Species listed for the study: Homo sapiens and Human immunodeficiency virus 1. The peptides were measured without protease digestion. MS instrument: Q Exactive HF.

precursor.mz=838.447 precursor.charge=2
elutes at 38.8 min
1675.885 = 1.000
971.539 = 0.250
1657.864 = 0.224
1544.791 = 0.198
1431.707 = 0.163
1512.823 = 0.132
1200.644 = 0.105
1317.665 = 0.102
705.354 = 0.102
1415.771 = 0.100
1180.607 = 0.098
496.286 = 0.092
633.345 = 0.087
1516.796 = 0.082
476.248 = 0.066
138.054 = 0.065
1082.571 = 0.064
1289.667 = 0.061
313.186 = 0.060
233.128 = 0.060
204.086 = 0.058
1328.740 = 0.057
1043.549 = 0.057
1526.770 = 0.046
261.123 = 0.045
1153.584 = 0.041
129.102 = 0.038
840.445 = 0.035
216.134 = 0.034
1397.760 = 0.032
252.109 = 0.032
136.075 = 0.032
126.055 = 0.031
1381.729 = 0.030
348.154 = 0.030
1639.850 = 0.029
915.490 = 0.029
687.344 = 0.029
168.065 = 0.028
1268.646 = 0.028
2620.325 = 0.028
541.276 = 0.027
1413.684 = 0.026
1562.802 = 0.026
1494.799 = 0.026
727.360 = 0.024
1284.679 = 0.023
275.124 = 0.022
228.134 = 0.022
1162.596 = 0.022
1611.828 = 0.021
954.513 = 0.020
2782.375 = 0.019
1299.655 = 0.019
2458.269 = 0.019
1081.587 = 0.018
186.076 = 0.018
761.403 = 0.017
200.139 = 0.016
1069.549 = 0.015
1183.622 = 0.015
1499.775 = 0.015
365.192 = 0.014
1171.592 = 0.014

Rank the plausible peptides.
#1 YPSKTQPLQHHNLL	secure

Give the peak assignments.
496.286 = y4 | 633.345 = y5 | 761.403 = y6 | 971.539 = y8 | 1200.644 = y10 | 1328.740 = y11 | 1415.771 = y12 | 1512.823 = y13 | 261.123 = b2 | 348.154 = b3 | 476.248 = b4 | 705.354 = b6 | 915.490 = b8 | 1043.549 = b9 | 1180.607 = b10 | 1317.665 = b11 | 1431.707 = b12 | 1544.791 = b13 | 954.513 = y8-NH3 | 1082.571 = y9-NH3 | 1183.622 = y10-NH3 | 1397.760 = y12-H2O | 687.344 = b6-H2O | 1162.596 = b10-H2O | 1299.655 = b11-H2O | 1526.770 = b13-H2O | 233.128 = a2 | 1289.667 = a11 | 1516.796 = a13 | 1675.885 = p | 200.139 = int. NL-CO | 216.134 = int. SK | 228.134 = int. NL | 252.109 = int. HN | 275.124 = int. HH | 313.186 = int. PSK | 365.192 = int. HNL | 727.360 = int. PLQHHN | 136.075 = Y immonium

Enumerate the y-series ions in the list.
y4, y5, y6, y8, y10, y11, y12 and y13.

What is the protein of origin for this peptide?
HLA class II histocompatibility antigen, DRB1 beta chain (HLA-DRB1, P01911, Homo sapiens), residues 131 to 144; the same sequence is also encoded elsewhere (other genes: 1).